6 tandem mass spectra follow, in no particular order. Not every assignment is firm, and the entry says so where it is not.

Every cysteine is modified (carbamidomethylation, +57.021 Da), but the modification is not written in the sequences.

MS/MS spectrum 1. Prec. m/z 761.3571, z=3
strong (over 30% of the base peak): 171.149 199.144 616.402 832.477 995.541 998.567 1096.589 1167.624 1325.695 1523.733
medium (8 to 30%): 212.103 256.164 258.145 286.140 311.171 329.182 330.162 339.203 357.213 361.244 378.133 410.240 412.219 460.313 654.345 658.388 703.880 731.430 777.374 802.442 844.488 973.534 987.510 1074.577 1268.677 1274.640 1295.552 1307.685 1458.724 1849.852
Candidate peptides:
1. LGDFSDSPYYKPISAASADQK, carrying a sodium ion in place of a proton (+21.982 Da) at an undetermined site [0.40]
Annotation:
  987.510 y10
  777.374 y8
  1295.552 b11
  258.145 a3
  286.140 b3
  1849.852 y17

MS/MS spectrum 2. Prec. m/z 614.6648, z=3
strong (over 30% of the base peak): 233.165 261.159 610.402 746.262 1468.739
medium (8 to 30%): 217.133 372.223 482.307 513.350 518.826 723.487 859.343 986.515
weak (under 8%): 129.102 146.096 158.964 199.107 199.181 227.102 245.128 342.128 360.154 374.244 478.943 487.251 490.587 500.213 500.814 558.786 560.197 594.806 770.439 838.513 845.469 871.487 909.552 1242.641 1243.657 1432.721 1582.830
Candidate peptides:
1. FLLPEDW[Dioxidation]ADIPPLRK [0.85]
Mass error: +0.1 ppm
Annotation:
  610.402 y5
  1468.739 y12
  233.165 a2
  261.159 b2
  746.262 int(PEDW[Dioxidation]AD)
  723.487 y6
  513.350 y4
  838.513 y7
  199.107 int(PE-CO)
  227.102 int(PE)
  342.128 int(PED)
  909.552 y8
  1242.641 y10
  374.244 b3
  129.102 y1-H2O
  560.197 int(PEDW[Dioxidation])

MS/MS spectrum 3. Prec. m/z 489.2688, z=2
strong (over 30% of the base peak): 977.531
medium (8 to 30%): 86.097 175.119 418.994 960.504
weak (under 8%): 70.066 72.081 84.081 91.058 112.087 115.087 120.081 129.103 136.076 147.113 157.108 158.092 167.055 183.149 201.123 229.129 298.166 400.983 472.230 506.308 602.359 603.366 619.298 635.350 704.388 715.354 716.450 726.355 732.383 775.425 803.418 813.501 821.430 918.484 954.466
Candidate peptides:
1. RWEFLAR [0.99]
Mass error: -1.3 ppm
Annotation:
  977.531 precursor
  86.097 imm(L/I)
  175.119 y1
  821.430 y6
  803.418 b6
  732.383 b5
  619.298 b4
  506.308 y4
  472.230 b3
  157.108 y1-H2O
  112.087 imm(R-NH3)
  775.425 a6
  158.092 y1-NH3
  635.350 y5
  229.129 y2-NH3
  120.081 imm(F)
  715.354 b5-NH3
  704.388 a5

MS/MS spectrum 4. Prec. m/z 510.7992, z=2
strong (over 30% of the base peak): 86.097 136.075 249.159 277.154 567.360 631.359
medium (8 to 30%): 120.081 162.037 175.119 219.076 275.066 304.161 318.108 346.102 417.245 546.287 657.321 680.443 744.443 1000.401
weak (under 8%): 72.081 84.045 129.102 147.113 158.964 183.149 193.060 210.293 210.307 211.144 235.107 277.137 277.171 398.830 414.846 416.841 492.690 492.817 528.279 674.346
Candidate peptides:
1. YLIPIM[Oxidation]VR [0.35]
Annotation:
  631.359 y5
  249.159 a2
  567.360 y5-CH4SO
  277.154 b2
  86.097 imm(L/I)
  136.075 imm(Y)
  175.119 y1
  744.443 y6
  680.443 y6-CH4SO
  183.149 int(IP-CO)
  72.081 imm(V)
  211.144 int(IP)

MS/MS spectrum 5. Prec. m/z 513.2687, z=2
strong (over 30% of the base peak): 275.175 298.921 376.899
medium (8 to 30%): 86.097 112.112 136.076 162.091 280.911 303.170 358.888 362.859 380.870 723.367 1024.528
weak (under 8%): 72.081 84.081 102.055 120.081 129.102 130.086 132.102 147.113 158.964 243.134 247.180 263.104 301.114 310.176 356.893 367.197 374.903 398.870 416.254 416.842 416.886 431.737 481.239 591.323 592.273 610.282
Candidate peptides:
1. [Delta:H(2)C(2)]-YLLENGYK [0.85]
Mass error: -0.1 ppm
Annotation:
  275.175 a2
  723.367 y6
  86.097 imm(L/I)
  303.170 b2
  136.076 imm(Y)
  162.091 a1
  610.282 y5
  481.239 y4
  147.113 y1
  129.102 y1-H2O
  130.086 y1-NH3
  84.081 imm(K-NH3)
  367.197 y3
  102.055 imm(E)
  416.254 b3
  592.273 y5-H2O
  310.176 y2
  301.114 int(ENG)

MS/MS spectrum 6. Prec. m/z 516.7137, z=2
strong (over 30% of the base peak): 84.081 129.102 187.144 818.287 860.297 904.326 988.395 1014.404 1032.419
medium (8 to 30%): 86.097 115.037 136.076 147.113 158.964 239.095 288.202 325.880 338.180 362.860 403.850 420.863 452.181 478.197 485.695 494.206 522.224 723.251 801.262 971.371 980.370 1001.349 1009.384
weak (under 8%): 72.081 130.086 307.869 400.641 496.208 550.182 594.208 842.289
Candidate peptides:
1. TIPEDEYK, carrying a calcium ion in place of two protons (+37.947 Da) at an undetermined site [0.90]
Annotation:
  1032.419 precursor
  84.081 imm(K-NH3)
  818.287 y6
  187.144 a2
  129.102 y1-H2O
  147.113 y1
  136.076 imm(Y)
  86.097 imm(L/I)
  723.251 b6
  801.262 y6-NH3
  130.086 y1-NH3
  400.641 y6-H2O 2+
  594.208 b5

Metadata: Sampled organism(s): Nitrososphaera viennensis EN76. Proteins were digested with trypsin. Note that the instrument was Q Exactive HF. Note that fragments of known charge are reported as if singly charged.